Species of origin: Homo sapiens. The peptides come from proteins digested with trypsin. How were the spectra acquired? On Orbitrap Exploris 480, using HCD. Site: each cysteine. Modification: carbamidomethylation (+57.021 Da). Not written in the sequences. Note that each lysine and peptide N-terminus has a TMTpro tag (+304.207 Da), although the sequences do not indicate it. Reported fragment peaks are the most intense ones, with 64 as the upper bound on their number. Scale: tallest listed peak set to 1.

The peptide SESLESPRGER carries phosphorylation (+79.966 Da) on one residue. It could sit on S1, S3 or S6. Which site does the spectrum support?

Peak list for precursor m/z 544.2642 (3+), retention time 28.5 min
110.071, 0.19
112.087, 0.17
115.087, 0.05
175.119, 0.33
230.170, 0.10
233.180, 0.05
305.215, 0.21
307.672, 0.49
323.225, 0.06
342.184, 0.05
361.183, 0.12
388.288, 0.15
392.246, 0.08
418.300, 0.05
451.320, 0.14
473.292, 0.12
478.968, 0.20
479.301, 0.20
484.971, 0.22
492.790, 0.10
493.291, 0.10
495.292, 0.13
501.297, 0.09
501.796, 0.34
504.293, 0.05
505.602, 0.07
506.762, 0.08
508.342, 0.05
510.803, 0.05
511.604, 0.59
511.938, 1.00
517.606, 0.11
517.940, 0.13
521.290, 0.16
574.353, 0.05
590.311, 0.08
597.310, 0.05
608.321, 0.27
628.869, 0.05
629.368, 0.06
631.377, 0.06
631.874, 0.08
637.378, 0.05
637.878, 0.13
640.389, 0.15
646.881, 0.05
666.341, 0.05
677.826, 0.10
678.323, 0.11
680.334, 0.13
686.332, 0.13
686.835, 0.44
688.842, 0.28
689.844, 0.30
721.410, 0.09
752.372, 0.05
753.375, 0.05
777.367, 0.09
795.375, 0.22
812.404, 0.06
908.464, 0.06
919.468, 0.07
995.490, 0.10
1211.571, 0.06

The modified site is S6, giving SESLES(+79.97)PRGER. The observation of b(3)+ at 608.321 and b(4)+ at 721.410 is consistent with S6 and inconsistent with S3. The fragment evidence, b(2)+ at 521.290, b(3)+ at 608.321 and b(4)+ at 721.410, agrees with S6 but not with S1.

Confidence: firm, 99%
Annotated peaks: 112.087 immonium R-NH3, 175.119 y(1)+, 305.215 intact tag, 307.672 y(5)++, 342.184 y(6)-H3PO4++, 361.183 y(3)+, 392.246 b(1)+, 493.291 a(2)+, 506.762 y(9)-H3PO4++, 511.604 precursor-H3PO4+++, 511.938 precursor-H3PO4+++ M+1, 521.290 b(2)+, 590.311 b(3)-H2O+, 597.310 y(5)-NH3+, 608.321 b(3)+, 721.410 b(4)+, 812.404 y(7)-H3PO4+, 919.468 b(6)-H3PO4+